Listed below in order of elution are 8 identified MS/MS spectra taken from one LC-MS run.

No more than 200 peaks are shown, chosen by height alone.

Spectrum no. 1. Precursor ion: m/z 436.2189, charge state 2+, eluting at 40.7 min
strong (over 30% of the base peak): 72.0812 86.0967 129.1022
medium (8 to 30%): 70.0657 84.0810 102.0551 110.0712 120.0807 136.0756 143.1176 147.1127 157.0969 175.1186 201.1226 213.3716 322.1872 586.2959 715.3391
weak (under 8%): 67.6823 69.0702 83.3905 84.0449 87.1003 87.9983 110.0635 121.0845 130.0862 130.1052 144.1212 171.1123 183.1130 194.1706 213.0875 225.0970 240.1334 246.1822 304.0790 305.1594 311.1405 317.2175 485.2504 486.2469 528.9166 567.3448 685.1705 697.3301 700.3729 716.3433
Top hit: GVETYFR - 0.99
Ions assigned: 175.1186 is y1, 322.1872 is y2, 485.2504 is y3, 586.2959 is y4, 715.3391 is y5, 157.0969 is b2, 305.1594 is y2-NH3, 129.1022 is a2, 311.1405 is int YF, 72.0812 is Imm-V, 84.0449 is Imm-E-H2O, 102.0551 is Imm-E, 120.0807 is Imm-F, 136.0756 is Imm-Y, 121.0845 is Imm-F M+1, 130.1052 is a2 M+1, 716.3433 is y5 M+1

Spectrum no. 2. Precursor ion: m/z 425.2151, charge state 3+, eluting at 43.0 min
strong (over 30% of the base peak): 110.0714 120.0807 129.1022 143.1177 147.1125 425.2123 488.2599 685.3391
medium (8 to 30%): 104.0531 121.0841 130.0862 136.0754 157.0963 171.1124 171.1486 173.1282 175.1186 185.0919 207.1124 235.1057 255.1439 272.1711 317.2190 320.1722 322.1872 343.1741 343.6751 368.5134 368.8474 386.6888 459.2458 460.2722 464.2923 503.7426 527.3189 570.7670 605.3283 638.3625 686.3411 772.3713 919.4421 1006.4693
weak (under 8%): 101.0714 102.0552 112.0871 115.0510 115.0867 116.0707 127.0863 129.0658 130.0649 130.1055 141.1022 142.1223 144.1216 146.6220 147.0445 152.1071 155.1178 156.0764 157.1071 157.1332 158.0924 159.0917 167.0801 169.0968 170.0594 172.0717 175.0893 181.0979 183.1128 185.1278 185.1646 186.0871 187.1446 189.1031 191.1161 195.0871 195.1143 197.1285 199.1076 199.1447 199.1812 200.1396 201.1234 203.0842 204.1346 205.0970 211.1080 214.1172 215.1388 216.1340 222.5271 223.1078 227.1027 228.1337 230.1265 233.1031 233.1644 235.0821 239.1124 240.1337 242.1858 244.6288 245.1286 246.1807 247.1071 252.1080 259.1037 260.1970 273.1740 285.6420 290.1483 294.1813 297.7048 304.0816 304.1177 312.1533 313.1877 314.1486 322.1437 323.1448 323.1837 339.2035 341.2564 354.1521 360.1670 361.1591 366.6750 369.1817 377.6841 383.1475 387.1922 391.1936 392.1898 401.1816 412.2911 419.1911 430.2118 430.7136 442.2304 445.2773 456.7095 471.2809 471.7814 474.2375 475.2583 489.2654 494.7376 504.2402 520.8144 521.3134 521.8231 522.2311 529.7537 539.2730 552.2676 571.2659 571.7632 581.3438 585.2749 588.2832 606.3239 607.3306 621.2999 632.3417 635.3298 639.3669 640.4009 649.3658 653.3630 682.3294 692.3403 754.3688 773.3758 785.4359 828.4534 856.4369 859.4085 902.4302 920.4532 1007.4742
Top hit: GIPSFSPEHFR - 0.99
Ions assigned: 175.1186 is y1, 322.1872 is y2, 459.2458 is y3, 230.1265 is y3^2, 588.2832 is y4, 685.3391 is y5, 343.1741 is y5^2, 772.3713 is y6, 386.6888 is y6^2, 919.4421 is y7, 1006.4693 is y8, 503.7426 is y8^2, 552.2676 is y9^2, 368.5134 is y9^3, 171.1124 is b2, 157.1071 is y1-H2O, 158.0924 is y1-NH3, 285.6420 is y4-H2O^2, 754.3688 is y6-H2O, 377.6841 is y6-H2O^2, 494.7376 is y8-H2O^2, 143.1177 is a2, 425.2123 is precursor^3, 419.1911 is int PSFS, 102.0552 is Imm-E, 110.0714 is Imm-H, 112.0871 is Imm-R-NH3, 120.0807 is Imm-F, 121.0841 is Imm-F M+1, 144.1216 is a2 M+1, 343.6751 is y5^2 M+1, 368.8474 is y9^3 M+1, 369.1817 is y9^3 M+2, 387.1922 is y6^2 M+1, 504.2402 is y8^2 M+1, 686.3411 is y5 M+1, 773.3758 is y6 M+1, 920.4532 is y7 M+1, 1007.4742 is y8 M+1

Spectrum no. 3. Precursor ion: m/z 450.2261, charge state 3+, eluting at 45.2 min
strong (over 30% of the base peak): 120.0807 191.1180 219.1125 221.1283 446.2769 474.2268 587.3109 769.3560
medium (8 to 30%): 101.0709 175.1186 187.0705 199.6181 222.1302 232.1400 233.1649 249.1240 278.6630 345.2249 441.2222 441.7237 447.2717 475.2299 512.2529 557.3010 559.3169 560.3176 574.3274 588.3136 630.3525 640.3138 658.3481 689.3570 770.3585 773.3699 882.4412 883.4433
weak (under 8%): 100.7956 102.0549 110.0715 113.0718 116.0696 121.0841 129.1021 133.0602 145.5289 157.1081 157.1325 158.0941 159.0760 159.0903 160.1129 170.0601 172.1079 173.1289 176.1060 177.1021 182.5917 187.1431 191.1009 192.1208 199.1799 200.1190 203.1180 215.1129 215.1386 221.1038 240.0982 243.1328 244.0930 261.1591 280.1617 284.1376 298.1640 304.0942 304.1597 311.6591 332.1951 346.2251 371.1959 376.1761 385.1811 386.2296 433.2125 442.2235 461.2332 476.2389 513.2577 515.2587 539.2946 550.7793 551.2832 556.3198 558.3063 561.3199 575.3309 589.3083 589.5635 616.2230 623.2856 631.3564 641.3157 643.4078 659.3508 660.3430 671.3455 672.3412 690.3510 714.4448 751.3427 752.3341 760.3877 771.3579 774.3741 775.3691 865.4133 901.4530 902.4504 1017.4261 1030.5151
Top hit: TFAFLEQAHER - 0.99
Ions assigned: 175.1186 is y1, 304.1597 is y2, 441.2222 is y3, 512.2529 is y4, 640.3138 is y5, 769.3560 is y6, 385.1811 is y6^2, 882.4412 is y7, 441.7237 is y7^2, 515.2587 is y8^2, 550.7793 is y9^2, 249.1240 is b2, 157.1081 is y1-H2O, 158.0941 is y1-NH3, 623.2856 is y5-NH3, 311.6591 is y5-H2O^2, 751.3427 is y6-H2O, 752.3341 is y6-NH3, 376.1761 is y6-H2O^2, 865.4133 is y7-NH3, 433.2125 is y7-NH3^2, 221.1283 is a2, 332.1951 is int AFL, 101.0709 is Imm-Q, 102.0549 is Imm-E, 110.0715 is Imm-H, 120.0807 is Imm-F, 121.0841 is Imm-F M+1, 222.1302 is a2 M+1, 442.2235 is y7^2 M+1, 513.2577 is y4 M+1, 551.2832 is y9^2 M+1, 641.3157 is y5 M+1, 770.3585 is y6 M+1, 771.3579 is y6 M+2, 883.4433 is y7 M+1
Apparently also in the isolation window: RWMIADQTLGR (3+), giving 232.1400 is y2, 345.2249 is y3, 474.2268 is b3, 574.3274 is y5, 587.3109 is b4, 658.3481 is b5, 689.3570 is y6, 760.3877 is y7, 773.3699 is b6

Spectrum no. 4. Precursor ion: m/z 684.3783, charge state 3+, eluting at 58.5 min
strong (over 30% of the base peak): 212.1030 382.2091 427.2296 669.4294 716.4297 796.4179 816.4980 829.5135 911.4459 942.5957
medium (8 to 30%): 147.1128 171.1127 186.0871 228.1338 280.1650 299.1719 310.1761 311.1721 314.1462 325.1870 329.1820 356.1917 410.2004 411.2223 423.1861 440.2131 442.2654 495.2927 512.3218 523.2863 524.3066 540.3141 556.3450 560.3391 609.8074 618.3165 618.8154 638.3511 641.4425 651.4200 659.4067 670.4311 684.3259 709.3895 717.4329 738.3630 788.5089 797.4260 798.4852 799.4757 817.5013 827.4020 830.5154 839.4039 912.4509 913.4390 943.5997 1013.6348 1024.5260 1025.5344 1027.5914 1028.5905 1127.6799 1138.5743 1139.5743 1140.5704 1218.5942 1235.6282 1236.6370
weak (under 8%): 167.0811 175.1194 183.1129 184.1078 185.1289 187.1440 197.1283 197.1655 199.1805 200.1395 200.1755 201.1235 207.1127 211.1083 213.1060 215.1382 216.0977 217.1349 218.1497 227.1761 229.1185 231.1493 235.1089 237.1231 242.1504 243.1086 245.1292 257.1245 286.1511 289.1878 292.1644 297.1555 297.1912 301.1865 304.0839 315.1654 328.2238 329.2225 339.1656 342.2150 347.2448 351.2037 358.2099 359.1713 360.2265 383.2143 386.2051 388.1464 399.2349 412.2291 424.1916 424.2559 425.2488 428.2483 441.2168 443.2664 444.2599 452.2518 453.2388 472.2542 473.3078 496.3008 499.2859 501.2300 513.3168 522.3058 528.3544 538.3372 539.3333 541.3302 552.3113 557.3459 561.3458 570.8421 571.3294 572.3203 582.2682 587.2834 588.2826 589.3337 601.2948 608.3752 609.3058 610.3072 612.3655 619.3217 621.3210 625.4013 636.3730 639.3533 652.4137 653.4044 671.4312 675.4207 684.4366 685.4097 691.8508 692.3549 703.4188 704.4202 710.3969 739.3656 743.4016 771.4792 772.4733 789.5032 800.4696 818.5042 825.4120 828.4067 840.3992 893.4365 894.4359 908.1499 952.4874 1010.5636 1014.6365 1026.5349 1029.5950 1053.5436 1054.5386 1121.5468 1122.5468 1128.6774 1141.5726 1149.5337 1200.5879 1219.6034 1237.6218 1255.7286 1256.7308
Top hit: KVNTLVFPNLESANITYK - 0.90
Ions assigned: 147.1128 is y1, 310.1761 is y2, 411.2223 is y3, 524.3066 is y4, 638.3511 is y5, 709.3895 is y6, 796.4179 is y7, 342.2150 is b3, 556.3450 is b5, 292.1644 is y2-H2O, 621.3210 is y5-NH3, 325.1870 is b3-NH3, 425.2488 is b4-H2O, 538.3372 is b5-H2O, 200.1755 is a2, 528.3544 is a5, 412.2291 is y3 M+1, 557.3459 is b5 M+1, 639.3533 is y5 M+1, 710.3969 is y6 M+1, 797.4260 is y7 M+1
Apparently also in the isolation window: LGANAILGVSLAAAK (2+), giving 171.1127 is b2, 218.1497 is y2, 242.1504 is b3, 289.1878 is y3, 356.1917 is b4, 360.2265 is y4, 427.2296 is b5, 473.3078 is y5, 540.3141 is b6, 560.3391 is y6, 659.4067 is y7, 716.4297 is y8, 829.5135 is y9, 942.5957 is y10, 1013.6348 is y11, 1127.6799 is y12, 1255.7286 is y14

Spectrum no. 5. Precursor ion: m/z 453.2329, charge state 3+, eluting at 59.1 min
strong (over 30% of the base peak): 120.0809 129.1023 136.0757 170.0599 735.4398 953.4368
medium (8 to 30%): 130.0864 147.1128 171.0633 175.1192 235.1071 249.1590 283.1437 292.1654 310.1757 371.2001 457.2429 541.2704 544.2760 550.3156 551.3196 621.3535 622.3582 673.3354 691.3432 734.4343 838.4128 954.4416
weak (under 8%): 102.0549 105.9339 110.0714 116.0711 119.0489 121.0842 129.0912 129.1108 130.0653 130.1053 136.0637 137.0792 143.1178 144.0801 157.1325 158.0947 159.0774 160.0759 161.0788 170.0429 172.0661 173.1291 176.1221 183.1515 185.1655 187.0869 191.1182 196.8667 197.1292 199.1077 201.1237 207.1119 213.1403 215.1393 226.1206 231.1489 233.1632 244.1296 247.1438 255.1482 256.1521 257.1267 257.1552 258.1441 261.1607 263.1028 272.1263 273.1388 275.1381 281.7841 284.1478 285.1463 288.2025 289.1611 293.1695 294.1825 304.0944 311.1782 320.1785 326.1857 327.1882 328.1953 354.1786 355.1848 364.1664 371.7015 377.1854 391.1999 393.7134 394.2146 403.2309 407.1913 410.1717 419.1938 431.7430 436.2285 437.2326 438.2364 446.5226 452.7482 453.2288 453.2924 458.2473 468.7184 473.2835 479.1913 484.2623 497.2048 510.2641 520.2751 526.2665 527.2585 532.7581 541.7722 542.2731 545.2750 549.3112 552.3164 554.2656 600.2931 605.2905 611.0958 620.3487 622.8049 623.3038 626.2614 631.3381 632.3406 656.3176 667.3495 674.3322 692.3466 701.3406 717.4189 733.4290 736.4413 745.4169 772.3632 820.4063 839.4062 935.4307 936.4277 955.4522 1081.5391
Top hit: IYKDFFSFYK - 0.99
Ions assigned: 147.1128 is y1, 310.1757 is y2, 457.2429 is y3, 544.2760 is y4, 691.3432 is y5, 838.4128 is y6, 953.4368 is y7, 1081.5391 is y8, 541.2704 is y8^2, 622.8049 is y9^2, 520.2751 is b4, 667.3495 is b5, 129.1023 is y1-H2O, 130.0864 is y1-NH3, 292.1654 is y2-H2O, 526.2665 is y4-H2O, 673.3354 is y5-H2O, 820.4063 is y6-H2O, 935.4307 is y7-H2O, 532.7581 is y8-NH3^2, 249.1590 is a2, 453.2288 is precursor^3, 207.1119 is int FS-CO, 235.1071 is int FS, 244.1296 is int KD, 263.1028 is int DF, 391.1999 is int KDF, 407.1913 is int YKD, 410.1717 is int DFF, 497.2048 is int DFFS, 120.0809 is Imm-F, 136.0757 is Imm-Y, 121.0842 is Imm-F M+1, 137.0792 is Imm-Y M+1, 293.1695 is y2-H2O M+1, 311.1782 is y2 M+1, 458.2473 is y3 M+1, 541.7722 is y8^2 M+1, 542.2731 is y8^2 M+2, 545.2750 is y4 M+1, 623.3038 is y9^2 M+1, 692.3466 is y5 M+1, 936.4277 is y7-H2O M+1, 954.4416 is y7 M+1, 955.4522 is y7 M+2

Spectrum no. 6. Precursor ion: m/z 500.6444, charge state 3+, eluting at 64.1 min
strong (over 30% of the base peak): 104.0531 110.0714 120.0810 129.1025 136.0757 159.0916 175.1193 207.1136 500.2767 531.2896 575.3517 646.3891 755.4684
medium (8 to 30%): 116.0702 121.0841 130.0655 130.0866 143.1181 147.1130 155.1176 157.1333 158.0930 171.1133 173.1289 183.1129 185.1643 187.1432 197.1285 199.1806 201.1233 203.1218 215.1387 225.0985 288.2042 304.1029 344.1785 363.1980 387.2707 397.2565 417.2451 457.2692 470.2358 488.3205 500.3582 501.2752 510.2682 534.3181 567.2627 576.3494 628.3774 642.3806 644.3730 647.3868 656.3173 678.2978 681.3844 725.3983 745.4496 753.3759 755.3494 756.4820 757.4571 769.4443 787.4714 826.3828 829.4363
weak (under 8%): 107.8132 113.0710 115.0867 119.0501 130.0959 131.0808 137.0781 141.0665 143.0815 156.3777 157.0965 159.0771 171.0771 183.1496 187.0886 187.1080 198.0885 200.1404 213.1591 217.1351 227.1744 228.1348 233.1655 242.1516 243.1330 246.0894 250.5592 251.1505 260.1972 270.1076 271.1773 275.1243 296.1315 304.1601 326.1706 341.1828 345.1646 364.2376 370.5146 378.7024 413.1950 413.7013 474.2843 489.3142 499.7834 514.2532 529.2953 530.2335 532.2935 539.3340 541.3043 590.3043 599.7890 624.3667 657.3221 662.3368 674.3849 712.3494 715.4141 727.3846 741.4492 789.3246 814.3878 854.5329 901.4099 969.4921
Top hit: TKELLGLVASTVLR - 0.98
Ions assigned: 175.1193 is y1, 288.2042 is y2, 387.2707 is y3, 488.3205 is y4, 575.3517 is y5, 646.3891 is y6, 745.4496 is y7, 642.3806 is b6, 755.4684 is b7, 854.5329 is b8, 158.0930 is y1-NH3, 271.1773 is y2-NH3, 628.3774 is y6-H2O, 341.1828 is b3-H2O, 624.3667 is b6-H2O, 647.3868 is y6 M+1

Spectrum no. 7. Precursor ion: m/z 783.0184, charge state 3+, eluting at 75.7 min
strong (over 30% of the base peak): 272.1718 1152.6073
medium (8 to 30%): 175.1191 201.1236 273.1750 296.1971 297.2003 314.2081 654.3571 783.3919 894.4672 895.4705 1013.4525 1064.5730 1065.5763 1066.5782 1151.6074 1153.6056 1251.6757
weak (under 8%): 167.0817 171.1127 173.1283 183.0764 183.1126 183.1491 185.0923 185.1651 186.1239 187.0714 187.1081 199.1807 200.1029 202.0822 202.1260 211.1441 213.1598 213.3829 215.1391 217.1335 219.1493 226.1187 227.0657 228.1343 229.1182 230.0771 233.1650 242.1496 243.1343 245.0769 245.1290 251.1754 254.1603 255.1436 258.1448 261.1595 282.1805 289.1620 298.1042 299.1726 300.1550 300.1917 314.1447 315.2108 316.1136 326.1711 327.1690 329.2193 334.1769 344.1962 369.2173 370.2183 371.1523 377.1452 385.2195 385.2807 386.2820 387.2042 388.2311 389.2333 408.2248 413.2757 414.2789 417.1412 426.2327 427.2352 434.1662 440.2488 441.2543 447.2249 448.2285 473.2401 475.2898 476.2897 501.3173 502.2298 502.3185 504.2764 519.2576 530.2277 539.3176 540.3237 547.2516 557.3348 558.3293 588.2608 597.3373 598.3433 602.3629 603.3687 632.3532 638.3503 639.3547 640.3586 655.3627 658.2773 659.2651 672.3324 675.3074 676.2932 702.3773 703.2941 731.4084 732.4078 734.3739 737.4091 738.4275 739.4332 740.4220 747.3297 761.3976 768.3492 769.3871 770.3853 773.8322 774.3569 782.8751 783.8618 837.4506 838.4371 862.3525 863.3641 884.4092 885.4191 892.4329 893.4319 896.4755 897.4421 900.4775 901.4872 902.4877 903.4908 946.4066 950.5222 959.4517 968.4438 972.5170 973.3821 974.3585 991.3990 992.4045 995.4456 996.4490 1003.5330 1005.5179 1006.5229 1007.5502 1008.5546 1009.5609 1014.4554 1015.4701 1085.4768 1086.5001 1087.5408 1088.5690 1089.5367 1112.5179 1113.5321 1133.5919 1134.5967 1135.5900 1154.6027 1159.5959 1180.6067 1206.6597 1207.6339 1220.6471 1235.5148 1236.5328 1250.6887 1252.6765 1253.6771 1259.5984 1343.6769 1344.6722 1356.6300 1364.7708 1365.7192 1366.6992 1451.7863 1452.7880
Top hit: NDFGLEADEPFVEDDGPLDPR - 0.99
Ions assigned: 175.1191 is y1, 272.1718 is y2, 597.3373 is y5, 299.1726 is y5^2, 654.3571 is y6, 769.3871 is y7, 884.4092 is y8, 1013.4525 is y9, 1112.5179 is y10, 1259.5984 is y11, 1356.6300 is y12, 230.0771 is b2, 377.1452 is b3, 434.1662 is b4, 547.2516 is b5, 676.2932 is b6, 747.3297 is b7, 862.3525 is b8, 991.3990 is b9, 1235.5148 is b11, 254.1603 is y2-H2O, 255.1436 is y2-NH3, 995.4456 is y9-H2O, 417.1412 is b4-NH3, 530.2277 is b5-NH3, 658.2773 is b6-H2O, 659.2651 is b6-NH3, 973.3821 is b9-H2O, 202.0822 is a2, 519.2576 is a5, 298.1042 is int EAD-H2O, 300.1550 is int GLE, 316.1136 is int EAD, 326.1711 is int PLD, 344.1962 is int PFV, 447.2249 is int FGLE, 473.2401 is int EPFV, 703.2941 is int PFVEDD, 273.1750 is y2 M+1, 598.3433 is y5 M+1, 655.3627 is y6 M+1, 770.3853 is y7 M+1, 885.4191 is y8 M+1, 992.4045 is b9 M+1, 996.4490 is y9-H2O M+1, 1014.4554 is y9 M+1

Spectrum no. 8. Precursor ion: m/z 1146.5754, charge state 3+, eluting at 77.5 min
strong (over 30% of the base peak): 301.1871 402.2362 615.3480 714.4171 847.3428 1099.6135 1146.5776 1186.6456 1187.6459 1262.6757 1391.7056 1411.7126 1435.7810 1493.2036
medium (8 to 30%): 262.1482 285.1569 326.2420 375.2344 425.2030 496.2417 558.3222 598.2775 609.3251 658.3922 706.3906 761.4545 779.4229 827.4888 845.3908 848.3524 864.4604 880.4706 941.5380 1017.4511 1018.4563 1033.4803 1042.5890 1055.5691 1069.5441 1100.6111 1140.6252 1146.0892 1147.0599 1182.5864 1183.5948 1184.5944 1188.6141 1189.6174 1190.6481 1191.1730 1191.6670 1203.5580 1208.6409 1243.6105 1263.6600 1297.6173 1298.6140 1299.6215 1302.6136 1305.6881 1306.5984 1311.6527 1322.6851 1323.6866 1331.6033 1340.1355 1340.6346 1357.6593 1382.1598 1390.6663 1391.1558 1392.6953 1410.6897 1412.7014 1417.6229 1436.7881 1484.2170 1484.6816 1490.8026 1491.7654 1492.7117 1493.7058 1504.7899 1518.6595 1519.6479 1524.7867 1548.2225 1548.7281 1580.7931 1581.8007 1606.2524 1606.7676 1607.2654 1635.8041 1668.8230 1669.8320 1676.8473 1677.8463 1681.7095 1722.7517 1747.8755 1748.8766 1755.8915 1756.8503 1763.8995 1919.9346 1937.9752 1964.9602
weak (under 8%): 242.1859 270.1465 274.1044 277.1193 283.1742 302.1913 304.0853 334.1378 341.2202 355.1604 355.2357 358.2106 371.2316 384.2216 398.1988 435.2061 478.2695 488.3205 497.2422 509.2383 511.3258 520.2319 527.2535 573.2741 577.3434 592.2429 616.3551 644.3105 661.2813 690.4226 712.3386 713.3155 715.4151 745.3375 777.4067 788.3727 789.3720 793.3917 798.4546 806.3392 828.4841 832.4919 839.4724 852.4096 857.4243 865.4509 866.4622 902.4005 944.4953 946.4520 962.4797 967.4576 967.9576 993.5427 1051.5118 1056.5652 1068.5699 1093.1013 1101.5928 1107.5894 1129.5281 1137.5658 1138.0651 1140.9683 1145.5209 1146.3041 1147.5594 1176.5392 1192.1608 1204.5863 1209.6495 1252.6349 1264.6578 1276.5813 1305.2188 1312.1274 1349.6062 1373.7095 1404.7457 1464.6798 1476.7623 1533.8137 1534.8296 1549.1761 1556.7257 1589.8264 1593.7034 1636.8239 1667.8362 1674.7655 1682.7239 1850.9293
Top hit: IIVQGFTGSEGTFHAEQMIEYGTNIVGGVTPGK - 0.99
Ions assigned: 301.1871 is y3, 402.2362 is y4, 558.3222 is y6, 615.3480 is y7, 714.4171 is y8, 827.4888 is y9, 941.5380 is y10, 1042.5890 is y11, 1099.6135 is y12, 1262.6757 is y13, 1391.7056 is y14, 1504.7899 is y15, 1763.8995 is y17, 1311.6527 is y25^2, 1340.1355 is y26^2, 1390.6663 is y27^2, 1492.7117 is y29^2, 1556.7257 is y30^2, 1606.2524 is y31^2, 326.2420 is b3, 511.3258 is b5, 658.3922 is b6, 967.4576 is b18^2, 283.1742 is y3-H2O, 384.2216 is y4-H2O, 1373.7095 is y14-H2O, 1302.6136 is y25-H2O^2, 1331.6033 is y26-NH3^2, 1382.1598 is y27-NH3^2, 1484.2170 is y29-NH3^2, 1548.2225 is y30-NH3^2, 798.4546 is b8-H2O, 1297.6173 is b24-NH3^2, 1146.5776 is precursor^3, 274.1044 is int GSE, 285.1569 is int VQG, 341.2202 is int IVQ, 302.1913 is y3 M+1, 616.3551 is y7 M+1, 715.4151 is y8 M+1, 967.9576 is b18^2 M+1, 1100.6111 is y12 M+1, 1340.6346 is y26^2 M+1, 1493.2036 is y29^2 M+1, 1493.7058 is y29^2 M+2, 1548.7281 is y30-NH3^2 M+1, 1606.7676 is y31^2 M+1, 1607.2654 is y31^2 M+2

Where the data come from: Source organism: Maribacter sp. MAR_2009_72. The study asks how particle-associated Maribacter strains degrade laminarin without a canonical polysaccharide utilization locus. Maribacter sp. MAR_2009_72 was grown on limiting casamino acids alone or with added laminarin, glucose or galactose, in triplicate cultures, and whole-cell proteomes were compared. The sample: strain: MAR_2009_72 (DSM 29384); material: cells; medium: HaHa_100V with 0.3 g/L casamino acids; treatment: galactose; dose: 2 g/L; time: harvest at OD600 0.25. The proteins had been digested by trypsin. Run on Q Exactive HF, fragmented with HCD.